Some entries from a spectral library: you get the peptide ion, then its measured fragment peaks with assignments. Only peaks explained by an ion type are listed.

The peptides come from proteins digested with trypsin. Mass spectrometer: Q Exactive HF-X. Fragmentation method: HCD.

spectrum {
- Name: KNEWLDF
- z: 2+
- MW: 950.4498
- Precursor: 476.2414
peak_mz	rel. int. [%]	label
120.083	100	immonium F
159.094	5	immonium W
166.089	71	y1
201.126	4	int LD-28
226.121	5	b2-17
229.121	8	int LD
243.149	6	b2
244.096	3	int NE
263.106	8	y2-18
281.117	26	y2
354.181	4	b3-18
372.192	7	b3
430.177	7	int NEW
530.276	3	a4
541.249	5	b4-17
558.273	13	b4
654.334	5	b5-17
671.359	10	b5
786.388	16	b6
}
Match confidence: high

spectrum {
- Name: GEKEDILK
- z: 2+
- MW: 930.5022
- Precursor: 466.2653
peak_mz	rel. int. [%]	label
129.104	100	y1-18
130.088	38	y1-17
147.115	66	y1
159.079	19	a2
187.074	11	b2
260.200	16	y2
373.234	20	y6^2+
373.288	9	y3
428.749	8	y7-18^2+
457.257	29	p-18^2+
559.243	13	b5
599.353	9	y5-18
617.359	20	y5
672.331	19	b6
745.456	24	y6
}
Match confidence: high